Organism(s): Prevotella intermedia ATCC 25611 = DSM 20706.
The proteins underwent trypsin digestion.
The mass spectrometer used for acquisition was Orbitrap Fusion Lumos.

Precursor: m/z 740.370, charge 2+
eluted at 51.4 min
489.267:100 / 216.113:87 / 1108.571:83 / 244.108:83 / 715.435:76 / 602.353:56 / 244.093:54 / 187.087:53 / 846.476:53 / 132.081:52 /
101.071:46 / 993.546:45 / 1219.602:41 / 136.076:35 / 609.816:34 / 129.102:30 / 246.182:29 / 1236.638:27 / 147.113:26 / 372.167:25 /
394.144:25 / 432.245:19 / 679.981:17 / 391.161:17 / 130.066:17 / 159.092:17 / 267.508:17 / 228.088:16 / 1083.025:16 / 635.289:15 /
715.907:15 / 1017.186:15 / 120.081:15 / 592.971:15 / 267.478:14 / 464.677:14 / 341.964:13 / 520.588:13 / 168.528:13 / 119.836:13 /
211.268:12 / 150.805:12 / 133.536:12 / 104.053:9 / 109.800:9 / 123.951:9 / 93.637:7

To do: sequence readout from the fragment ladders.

The precursor ion at m/z 740.370 carries charge 2+, so its neutral mass is 1478.725 Da.

y series read C-terminus first; origin at water plus a proton (19.018):
y1 147.113: +128.095 = K
y2 246.182: +99.069 = V
y(n) 432.245: +186.063 = a gap consistent with W, or A + D, or E + G
y(n) 489.267: +57.022 = G
y(n) 602.353: +113.086 = L/I
y(n) 715.435: +113.082 = L/I
y(n) 846.476: +131.041 = M
y(n) 993.546: +147.070 = F
y(n) 1108.571: +115.025 = D
y(n) 1236.638: +128.067 = Q
Difference between MH+ and the last y ion: 243.09 = a gap consistent with D + Q, or E + N, or G + W

Starting from a proton (1.007), the b series reads from the N-terminus:
b2 244.108: +243.101 = a gap consistent with D + Q, or E + N, or G + W
b3 372.167: +128.059 = Q

Partial sequence: {243.101}QDFMLLG{186.063}VK. I and L are not distinguished.

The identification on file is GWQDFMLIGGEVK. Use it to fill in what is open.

Gap 243.101 -> GW (243.101)
Gap 186.063 -> GE (186.064)
Calculated mass 1478.723 Da; observed 1478.725 Da.

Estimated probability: 99%
Identified fragments: [(101.071, "immonium Q"), (104.053, "immonium M"), (120.081, "immonium F"), (129.102, "y1-H2O"), (147.113, "y1"), (159.092, "immonium W"), (216.113, "a2"), (244.093, "internal-QD"), (244.108, "b2"), (246.182, "y2"), (372.167, "b3"), (391.161, "internal-QDF"), (394.144, "internal-DFM"), (432.245, "y4"), (489.267, "y5"), (602.353, "y6"), (609.816, "y11-H2O²⁺"), (715.435, "y7"), (846.476, "y8"), (993.546, "y9"), (1108.571, "y10"), (1219.602, "y11-NH3"), (1236.638, "y11")]